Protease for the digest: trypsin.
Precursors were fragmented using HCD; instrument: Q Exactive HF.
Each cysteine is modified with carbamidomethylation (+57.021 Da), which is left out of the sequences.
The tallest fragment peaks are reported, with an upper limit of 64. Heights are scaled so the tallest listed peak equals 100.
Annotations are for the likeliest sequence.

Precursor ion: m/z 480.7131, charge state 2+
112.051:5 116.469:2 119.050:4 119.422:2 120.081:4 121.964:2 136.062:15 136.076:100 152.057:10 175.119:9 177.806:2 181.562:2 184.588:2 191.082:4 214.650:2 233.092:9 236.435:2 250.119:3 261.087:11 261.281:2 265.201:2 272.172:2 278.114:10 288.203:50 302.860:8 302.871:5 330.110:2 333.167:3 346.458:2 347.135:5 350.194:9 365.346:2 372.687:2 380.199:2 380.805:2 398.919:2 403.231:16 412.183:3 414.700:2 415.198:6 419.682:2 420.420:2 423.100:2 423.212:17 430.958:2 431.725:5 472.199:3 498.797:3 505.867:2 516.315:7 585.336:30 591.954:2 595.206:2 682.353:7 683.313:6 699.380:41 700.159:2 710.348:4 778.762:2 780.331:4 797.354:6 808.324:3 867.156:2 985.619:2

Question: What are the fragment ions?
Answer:
  175.119 y1
  288.203 y2
  403.231 y3
  516.315 y4
  683.313 y5
  797.354 y6
  278.114 b2
  585.336 y5-H3PO4
  699.380 y6-H3PO4
  780.331 y6-NH3
  350.194 y6-H3PO4++
  261.087 b2-NH3
  347.135 b3-H3PO4
  250.119 a2
  431.725 precursor-H3PO4++
  472.199 precursor-NH3++
  136.076 Y immonium

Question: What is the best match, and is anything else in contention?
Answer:
* YNS(ph)LDLR (99%)

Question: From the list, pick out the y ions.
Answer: y1, y2, y3, y4, y5 and y6.

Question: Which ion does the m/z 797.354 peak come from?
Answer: m/z 797.354 corresponds to y6, i.e. the last 6 residues (NSLDLR), charge 1+.

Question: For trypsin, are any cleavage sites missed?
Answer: There are none.

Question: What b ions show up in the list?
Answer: b2.